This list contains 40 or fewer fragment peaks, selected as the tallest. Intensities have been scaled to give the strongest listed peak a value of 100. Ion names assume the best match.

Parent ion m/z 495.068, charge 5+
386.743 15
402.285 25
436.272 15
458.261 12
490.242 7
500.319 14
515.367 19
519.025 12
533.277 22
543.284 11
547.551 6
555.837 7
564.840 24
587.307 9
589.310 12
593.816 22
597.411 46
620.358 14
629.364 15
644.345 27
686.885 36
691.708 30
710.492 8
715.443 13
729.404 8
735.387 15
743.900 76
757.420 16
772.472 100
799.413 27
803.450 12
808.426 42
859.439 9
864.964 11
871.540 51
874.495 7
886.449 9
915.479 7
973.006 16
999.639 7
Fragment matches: y3 +VKR at 402.285, y4 +I at 515.367, y6 +AE at 715.443, y7 +G at 772.472, y7^2+ at 386.743, y8 +V at 871.540, y8^2+ at 436.272, y9 +K at 999.639, y9^2+ at 500.319, y10^2+ +E at 564.840, y11^2+ +E at 629.364, y12^2+ +D at 686.885, y12^3+ at 458.261, y13^2+ +N at 743.900, y14^2+ +E at 808.426, y15^2+ +L at 864.964, y16^2+ +T at 915.479, y17^2+ +D at 973.006, y18^3+ +K at 691.708, y19^3+ +I at 729.404, y10-H2O^2+ at 555.837, y11-H2O^2+ at 620.358, y13-NH3^2+ at 735.387, y14-H2O^2+ at 799.413
Peptide call: VDAIKDTLENDEEKVGAEIVKR [99%]
Molecular formula: C105H179N29O39
Calculated mass: 2470.2915 Da
Bonds covered: 16 of 21
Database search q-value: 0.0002
Observed mass: 2470.304 Da

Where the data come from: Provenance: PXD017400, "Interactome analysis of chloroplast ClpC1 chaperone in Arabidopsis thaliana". The sample material stems from Arabidopsis thaliana. Sample details: material: rosette leaf, StrepTactin affinity eluate. Protease used: trypsin. Instrument | Q Exactive.